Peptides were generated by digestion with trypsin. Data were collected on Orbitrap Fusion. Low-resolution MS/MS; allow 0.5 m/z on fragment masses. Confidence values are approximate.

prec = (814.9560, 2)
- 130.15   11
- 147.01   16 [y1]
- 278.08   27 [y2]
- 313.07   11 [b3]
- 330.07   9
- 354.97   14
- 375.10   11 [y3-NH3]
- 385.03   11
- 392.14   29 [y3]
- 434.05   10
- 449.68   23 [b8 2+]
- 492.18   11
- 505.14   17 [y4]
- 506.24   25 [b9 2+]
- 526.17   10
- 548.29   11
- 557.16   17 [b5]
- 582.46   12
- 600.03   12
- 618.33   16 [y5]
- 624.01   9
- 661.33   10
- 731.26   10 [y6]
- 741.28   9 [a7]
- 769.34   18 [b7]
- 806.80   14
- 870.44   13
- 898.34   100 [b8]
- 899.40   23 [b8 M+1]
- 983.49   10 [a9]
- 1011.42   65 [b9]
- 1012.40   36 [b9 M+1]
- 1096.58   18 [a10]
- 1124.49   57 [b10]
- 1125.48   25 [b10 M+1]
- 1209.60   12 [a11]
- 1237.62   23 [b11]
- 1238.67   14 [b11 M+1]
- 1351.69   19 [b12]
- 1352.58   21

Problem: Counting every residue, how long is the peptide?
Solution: The peptide has 14 residues.

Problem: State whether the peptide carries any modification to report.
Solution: No modification to report.

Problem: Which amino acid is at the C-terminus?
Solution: Lysine (K).

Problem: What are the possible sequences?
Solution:
#1 GVREDVLEILLNMK (99%)

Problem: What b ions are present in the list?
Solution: b3, b5, b7, b8, b9, b10, b11 and b12.

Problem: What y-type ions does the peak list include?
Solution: y1, y2, y3, y4, y5 and y6.

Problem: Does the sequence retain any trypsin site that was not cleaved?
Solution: It contains 1, located after R3.